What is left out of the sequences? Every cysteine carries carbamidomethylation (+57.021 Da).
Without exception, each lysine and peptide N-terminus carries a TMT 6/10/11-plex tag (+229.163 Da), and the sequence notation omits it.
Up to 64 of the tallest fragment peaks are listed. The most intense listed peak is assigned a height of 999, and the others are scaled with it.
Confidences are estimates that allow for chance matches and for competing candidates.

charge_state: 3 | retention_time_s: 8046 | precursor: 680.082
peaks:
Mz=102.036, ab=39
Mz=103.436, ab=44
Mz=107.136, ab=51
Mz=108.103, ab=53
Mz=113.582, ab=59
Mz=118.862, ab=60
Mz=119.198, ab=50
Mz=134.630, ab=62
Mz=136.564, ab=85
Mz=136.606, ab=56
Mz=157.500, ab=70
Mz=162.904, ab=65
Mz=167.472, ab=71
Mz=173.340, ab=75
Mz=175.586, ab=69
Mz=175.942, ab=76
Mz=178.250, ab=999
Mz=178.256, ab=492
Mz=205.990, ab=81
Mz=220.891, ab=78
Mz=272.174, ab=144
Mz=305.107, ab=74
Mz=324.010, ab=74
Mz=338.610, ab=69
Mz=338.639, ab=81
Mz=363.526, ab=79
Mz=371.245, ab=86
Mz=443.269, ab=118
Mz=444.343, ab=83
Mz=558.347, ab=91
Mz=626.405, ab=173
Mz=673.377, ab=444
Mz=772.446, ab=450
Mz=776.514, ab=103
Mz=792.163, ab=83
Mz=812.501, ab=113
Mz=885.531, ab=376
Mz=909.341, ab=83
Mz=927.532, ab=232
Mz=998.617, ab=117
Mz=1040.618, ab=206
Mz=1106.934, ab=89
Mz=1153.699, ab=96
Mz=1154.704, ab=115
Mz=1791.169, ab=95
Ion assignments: 772.446 [b6]; 673.377 [b5]; 885.531 [b7]; 927.532 [y9]; 1040.618 [y10]; 626.405 [y6]; 272.174 [y2]; 998.617 [b8]; 1154.704 [y11+i]; 812.501 [y8]; 1153.699 [y11]; 558.347 [b4]; 371.245 [y3]
Leading candidate: SGAIDVIIIDSVAALVPR (very high)
Chemical formula: C89[13C]4H161N22[15N]O27
Calculated mass: 2037.2037 Da
Protein: Protein RecA (recA, B8G068)
Protein positions: 136-153
Species: Desulfitobacterium hafniense
Measured neutral mass: 2037.224 Da
Residues whose order the peaks leave open: S1-I4, S11-V12, A13-L15, P17-R18

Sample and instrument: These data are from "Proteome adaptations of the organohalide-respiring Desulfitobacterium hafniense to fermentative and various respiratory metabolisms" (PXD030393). The biological source of the sample is Desulfitobacterium hafniense DCB-2. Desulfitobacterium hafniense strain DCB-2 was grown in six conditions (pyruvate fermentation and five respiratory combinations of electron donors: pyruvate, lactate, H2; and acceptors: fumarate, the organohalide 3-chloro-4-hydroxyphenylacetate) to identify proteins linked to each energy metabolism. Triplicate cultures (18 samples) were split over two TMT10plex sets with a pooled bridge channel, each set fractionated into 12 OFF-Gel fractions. Sample conditions: strain: DCB-2; material: cells; extract: OFF-Gel peptide fraction; fraction: 01. Protease used: trypsin. The instrument in this experiment was Orbitrap Fusion Lumos; ions were fragmented by HCD.